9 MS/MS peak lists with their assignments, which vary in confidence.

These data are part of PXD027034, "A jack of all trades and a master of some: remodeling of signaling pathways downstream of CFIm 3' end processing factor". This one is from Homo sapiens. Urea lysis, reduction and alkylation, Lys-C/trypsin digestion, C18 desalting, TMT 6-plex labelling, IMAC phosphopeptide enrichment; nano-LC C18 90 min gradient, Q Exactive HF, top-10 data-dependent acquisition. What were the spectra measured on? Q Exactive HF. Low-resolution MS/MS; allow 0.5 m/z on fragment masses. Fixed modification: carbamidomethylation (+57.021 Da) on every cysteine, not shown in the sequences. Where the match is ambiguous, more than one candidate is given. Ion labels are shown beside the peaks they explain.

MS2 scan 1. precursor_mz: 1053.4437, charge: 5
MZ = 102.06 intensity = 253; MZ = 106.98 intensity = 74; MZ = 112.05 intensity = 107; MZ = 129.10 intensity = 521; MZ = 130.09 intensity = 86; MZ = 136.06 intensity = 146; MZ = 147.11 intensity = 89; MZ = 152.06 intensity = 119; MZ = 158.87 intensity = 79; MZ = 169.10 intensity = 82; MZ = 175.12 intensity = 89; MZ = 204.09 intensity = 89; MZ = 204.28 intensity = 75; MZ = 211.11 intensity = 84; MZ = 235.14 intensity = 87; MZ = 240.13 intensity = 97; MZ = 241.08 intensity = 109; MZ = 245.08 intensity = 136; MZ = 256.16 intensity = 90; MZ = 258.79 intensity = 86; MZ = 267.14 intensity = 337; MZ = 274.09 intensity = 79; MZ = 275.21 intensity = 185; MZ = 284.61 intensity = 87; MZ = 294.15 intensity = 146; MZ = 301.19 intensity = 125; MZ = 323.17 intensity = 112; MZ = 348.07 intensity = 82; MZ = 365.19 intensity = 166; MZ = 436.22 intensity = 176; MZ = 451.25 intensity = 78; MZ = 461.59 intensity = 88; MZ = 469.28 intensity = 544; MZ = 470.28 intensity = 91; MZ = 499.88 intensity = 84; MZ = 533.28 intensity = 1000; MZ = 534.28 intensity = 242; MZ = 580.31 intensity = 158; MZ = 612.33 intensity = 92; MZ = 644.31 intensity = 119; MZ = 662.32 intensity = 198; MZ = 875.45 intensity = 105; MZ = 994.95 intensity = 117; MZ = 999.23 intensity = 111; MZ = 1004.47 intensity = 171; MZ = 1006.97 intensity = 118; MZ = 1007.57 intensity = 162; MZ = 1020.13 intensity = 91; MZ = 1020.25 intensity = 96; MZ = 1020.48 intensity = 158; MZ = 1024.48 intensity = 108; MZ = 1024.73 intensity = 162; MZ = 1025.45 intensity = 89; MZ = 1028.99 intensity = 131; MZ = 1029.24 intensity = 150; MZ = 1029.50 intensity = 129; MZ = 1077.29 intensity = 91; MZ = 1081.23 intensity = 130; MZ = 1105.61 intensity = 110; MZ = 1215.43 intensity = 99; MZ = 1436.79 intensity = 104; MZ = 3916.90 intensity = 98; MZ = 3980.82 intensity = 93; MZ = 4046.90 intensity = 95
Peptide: unknown

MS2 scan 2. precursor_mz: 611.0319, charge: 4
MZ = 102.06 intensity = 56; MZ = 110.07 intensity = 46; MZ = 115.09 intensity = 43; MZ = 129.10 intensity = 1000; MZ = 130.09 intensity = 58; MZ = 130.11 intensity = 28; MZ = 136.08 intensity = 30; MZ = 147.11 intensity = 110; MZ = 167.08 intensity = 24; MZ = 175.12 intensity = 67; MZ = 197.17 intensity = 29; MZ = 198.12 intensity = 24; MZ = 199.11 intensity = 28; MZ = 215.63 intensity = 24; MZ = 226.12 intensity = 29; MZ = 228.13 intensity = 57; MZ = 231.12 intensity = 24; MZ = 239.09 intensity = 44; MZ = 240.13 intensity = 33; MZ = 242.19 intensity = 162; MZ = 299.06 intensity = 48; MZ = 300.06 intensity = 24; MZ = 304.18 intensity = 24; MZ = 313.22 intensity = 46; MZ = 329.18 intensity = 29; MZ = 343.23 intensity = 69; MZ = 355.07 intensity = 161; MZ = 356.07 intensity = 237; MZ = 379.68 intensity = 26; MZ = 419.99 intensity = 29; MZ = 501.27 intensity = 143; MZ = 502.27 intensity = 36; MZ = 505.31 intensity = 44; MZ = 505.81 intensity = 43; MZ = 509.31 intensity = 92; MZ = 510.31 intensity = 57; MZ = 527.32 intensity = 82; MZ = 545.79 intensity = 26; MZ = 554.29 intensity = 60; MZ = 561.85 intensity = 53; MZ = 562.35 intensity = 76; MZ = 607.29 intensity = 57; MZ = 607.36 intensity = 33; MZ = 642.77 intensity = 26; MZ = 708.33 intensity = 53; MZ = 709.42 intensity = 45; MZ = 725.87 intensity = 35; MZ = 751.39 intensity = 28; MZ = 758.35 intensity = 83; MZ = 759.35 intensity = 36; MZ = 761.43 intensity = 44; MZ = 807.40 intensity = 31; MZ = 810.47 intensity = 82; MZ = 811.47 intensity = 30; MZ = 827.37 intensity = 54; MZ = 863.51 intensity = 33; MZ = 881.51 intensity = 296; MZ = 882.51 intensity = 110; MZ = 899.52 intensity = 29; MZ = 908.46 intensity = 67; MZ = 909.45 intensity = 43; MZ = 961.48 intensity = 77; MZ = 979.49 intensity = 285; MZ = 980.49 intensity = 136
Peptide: no peptide assigned

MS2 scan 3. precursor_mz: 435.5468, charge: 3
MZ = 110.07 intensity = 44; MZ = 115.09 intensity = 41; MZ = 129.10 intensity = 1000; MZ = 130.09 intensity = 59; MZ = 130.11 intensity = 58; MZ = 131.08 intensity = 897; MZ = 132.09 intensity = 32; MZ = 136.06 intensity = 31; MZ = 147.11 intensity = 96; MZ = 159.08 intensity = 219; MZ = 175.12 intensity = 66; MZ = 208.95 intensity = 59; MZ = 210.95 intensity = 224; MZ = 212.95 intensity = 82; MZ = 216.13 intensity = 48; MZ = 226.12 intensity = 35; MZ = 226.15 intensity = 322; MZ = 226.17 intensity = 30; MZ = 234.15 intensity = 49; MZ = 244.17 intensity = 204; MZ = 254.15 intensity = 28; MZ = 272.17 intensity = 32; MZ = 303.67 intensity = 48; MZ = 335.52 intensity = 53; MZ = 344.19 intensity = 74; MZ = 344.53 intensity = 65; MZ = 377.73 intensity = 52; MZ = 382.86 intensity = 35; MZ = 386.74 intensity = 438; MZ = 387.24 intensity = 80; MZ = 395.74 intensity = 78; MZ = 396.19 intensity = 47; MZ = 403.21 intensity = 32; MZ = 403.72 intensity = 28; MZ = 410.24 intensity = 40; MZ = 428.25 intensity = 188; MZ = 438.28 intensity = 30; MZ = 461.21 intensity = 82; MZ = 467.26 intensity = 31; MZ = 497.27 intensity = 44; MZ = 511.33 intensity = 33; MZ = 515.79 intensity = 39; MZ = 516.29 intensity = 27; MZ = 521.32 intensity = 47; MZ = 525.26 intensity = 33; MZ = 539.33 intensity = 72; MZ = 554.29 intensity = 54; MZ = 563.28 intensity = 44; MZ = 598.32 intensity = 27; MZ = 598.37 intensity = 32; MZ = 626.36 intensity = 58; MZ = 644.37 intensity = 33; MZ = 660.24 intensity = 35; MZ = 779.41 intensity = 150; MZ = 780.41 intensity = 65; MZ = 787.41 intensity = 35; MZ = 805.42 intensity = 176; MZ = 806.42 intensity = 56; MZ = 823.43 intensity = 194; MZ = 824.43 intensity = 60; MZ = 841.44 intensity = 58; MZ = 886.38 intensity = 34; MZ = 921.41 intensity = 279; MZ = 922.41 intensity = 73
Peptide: unassigned

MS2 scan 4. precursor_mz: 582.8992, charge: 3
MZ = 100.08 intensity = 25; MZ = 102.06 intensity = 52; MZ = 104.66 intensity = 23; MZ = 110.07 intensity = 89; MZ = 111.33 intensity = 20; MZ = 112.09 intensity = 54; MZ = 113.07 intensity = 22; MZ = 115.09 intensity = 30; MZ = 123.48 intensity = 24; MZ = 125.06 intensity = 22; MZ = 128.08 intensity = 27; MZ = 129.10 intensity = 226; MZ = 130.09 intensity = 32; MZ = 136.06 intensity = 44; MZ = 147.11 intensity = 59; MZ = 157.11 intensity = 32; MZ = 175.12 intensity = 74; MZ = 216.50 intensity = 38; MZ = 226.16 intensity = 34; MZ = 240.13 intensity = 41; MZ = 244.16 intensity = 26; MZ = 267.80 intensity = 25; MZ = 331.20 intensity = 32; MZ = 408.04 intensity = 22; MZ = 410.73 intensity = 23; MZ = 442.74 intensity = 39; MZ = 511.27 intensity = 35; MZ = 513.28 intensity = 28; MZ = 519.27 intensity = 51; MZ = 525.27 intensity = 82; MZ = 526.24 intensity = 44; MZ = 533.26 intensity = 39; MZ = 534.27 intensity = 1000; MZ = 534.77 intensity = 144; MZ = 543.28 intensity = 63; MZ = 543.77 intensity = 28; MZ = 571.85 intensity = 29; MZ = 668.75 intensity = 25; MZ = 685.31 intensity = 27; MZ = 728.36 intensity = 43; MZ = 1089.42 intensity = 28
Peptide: no reliable match

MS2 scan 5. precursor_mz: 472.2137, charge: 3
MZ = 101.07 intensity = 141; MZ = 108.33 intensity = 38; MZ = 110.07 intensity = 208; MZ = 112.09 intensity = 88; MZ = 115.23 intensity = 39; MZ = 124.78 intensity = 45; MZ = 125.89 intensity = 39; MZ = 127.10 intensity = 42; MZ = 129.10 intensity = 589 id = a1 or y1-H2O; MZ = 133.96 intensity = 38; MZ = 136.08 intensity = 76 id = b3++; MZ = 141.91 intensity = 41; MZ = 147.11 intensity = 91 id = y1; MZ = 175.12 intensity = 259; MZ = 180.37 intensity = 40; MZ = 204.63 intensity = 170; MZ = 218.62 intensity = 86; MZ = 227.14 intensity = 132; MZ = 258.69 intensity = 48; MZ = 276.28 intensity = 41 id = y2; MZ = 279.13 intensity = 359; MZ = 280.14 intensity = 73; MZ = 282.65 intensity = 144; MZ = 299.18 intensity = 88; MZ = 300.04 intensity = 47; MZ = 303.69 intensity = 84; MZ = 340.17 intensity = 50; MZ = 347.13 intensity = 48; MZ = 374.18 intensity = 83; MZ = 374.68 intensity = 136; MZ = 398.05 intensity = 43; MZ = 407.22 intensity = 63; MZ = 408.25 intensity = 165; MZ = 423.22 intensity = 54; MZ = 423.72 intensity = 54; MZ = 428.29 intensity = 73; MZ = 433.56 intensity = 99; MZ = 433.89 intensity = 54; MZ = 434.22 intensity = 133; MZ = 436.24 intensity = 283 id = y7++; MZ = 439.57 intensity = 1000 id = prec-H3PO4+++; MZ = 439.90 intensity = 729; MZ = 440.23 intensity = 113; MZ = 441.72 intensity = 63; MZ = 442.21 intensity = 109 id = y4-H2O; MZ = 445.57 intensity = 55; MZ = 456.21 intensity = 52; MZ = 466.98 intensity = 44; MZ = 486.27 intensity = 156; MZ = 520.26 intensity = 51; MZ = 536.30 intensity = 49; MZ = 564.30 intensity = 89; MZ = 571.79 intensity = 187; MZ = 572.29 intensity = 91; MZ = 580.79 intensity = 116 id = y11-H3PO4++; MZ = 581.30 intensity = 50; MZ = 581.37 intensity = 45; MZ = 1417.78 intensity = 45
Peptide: RGGCLT(+79.97)MVPSEK (90%)

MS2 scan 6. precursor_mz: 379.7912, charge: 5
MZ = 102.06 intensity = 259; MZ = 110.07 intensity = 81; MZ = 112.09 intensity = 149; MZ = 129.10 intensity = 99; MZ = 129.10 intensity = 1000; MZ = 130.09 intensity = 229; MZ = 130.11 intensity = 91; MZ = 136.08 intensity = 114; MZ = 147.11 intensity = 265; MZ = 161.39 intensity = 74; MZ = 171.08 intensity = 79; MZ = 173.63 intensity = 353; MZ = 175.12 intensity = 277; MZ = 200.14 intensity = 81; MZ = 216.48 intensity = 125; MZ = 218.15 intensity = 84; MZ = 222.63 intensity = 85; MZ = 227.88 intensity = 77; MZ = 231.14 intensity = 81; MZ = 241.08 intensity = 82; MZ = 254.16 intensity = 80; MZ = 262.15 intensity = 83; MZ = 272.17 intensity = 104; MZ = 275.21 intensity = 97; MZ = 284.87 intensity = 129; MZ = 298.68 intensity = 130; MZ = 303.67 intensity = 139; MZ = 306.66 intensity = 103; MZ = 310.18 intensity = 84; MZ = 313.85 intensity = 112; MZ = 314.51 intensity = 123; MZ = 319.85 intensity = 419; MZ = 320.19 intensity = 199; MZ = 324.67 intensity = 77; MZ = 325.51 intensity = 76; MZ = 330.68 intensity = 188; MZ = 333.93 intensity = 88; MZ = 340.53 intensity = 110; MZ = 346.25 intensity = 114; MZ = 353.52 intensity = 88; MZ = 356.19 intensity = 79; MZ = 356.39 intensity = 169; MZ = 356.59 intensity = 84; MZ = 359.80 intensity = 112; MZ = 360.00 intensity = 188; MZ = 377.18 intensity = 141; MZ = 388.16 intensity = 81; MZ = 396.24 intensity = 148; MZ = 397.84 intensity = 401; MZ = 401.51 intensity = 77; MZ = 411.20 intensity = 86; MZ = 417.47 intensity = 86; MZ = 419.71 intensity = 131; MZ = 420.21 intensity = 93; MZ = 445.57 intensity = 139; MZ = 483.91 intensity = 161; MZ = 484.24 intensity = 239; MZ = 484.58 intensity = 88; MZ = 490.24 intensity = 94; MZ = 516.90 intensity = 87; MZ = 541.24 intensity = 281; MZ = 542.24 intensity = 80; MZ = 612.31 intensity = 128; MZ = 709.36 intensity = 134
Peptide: no peptide assigned

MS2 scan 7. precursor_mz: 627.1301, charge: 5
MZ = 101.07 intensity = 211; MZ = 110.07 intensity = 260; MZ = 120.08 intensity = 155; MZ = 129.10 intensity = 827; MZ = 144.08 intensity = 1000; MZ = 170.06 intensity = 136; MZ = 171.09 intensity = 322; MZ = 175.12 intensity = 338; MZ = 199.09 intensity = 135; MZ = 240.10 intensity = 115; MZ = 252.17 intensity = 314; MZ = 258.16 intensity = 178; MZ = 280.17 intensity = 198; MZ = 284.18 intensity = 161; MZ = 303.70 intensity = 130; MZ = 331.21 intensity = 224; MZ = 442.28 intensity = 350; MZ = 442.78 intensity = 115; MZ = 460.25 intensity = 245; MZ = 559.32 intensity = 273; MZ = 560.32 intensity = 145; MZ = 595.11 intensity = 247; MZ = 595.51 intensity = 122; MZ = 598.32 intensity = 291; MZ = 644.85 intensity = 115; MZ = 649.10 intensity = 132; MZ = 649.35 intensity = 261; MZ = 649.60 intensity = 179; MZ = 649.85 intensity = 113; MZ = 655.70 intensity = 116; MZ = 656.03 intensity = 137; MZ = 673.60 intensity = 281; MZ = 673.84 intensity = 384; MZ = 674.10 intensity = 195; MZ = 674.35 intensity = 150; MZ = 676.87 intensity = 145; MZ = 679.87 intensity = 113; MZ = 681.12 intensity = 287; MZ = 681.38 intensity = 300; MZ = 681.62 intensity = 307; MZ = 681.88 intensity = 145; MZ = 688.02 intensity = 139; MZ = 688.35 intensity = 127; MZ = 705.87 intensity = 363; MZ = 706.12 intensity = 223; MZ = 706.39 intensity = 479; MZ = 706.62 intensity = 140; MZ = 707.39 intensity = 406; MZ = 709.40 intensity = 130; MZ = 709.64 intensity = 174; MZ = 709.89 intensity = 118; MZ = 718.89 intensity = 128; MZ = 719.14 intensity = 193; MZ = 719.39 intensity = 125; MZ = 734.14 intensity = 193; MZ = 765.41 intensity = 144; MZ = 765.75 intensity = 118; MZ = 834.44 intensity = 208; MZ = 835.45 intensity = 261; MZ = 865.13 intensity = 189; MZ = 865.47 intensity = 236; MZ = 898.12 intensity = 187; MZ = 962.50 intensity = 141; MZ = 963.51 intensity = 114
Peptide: unknown

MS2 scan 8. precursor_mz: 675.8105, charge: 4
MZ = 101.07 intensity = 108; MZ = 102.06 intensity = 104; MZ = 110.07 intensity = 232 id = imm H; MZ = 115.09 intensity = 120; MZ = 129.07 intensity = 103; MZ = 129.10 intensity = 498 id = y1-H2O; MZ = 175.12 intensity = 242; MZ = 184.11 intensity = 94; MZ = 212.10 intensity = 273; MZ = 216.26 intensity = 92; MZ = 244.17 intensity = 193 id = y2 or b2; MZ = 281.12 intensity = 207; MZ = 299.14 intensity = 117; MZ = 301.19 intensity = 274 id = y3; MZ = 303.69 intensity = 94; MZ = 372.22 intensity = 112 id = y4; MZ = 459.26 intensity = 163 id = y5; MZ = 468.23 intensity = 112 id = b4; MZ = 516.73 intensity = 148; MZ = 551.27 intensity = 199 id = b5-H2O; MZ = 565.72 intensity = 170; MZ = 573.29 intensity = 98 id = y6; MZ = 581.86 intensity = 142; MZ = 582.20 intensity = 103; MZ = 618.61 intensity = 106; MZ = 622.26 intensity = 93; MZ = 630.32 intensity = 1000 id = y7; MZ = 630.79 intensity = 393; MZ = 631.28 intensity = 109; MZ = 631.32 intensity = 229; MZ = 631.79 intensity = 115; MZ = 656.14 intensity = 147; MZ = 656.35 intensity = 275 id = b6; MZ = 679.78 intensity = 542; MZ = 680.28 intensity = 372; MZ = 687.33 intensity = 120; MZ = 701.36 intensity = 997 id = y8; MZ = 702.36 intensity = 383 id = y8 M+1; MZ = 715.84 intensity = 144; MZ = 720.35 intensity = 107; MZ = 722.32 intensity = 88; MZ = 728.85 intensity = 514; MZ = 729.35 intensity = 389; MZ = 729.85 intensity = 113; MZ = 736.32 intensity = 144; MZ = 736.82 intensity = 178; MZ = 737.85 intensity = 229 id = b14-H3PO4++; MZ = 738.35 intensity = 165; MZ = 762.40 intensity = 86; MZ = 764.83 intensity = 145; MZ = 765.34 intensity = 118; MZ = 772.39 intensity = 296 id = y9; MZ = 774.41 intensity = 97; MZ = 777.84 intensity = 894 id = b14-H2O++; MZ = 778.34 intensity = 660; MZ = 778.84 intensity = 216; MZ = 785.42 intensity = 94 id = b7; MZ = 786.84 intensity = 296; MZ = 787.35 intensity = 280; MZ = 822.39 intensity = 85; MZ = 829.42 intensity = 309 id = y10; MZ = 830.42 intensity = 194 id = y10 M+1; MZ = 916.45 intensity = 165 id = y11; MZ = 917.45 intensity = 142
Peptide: SRSHTSEGAHLDIT(+79.97)PNSGAAGNSAGPK with an M+1 precursor (90%)

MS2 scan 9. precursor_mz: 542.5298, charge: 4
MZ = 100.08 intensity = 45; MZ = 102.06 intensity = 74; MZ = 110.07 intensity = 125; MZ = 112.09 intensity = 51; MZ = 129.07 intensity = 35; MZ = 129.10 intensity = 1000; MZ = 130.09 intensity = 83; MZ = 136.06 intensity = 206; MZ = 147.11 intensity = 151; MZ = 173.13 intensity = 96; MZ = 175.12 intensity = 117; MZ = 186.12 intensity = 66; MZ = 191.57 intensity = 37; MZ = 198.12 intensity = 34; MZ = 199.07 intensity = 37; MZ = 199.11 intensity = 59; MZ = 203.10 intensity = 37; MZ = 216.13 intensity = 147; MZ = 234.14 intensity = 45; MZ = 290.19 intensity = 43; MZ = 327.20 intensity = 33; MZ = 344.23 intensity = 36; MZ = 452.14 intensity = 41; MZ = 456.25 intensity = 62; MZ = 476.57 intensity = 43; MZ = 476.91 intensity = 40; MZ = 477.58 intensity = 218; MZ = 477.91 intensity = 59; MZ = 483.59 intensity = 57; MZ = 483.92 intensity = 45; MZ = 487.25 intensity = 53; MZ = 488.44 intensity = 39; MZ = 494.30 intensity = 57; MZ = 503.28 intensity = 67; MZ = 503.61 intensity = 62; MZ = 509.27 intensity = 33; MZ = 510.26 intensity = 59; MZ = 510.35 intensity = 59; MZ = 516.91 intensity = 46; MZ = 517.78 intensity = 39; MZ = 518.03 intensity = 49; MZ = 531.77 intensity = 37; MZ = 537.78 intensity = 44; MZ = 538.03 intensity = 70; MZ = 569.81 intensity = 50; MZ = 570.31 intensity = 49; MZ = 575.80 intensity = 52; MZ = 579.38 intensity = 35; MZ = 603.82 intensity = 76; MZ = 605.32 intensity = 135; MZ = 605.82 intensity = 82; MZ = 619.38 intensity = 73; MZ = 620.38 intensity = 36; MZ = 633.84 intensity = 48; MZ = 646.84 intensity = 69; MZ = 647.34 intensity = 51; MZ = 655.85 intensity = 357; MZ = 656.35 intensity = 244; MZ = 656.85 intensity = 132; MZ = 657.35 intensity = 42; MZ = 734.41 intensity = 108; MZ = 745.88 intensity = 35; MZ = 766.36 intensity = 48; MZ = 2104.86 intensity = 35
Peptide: no reliable match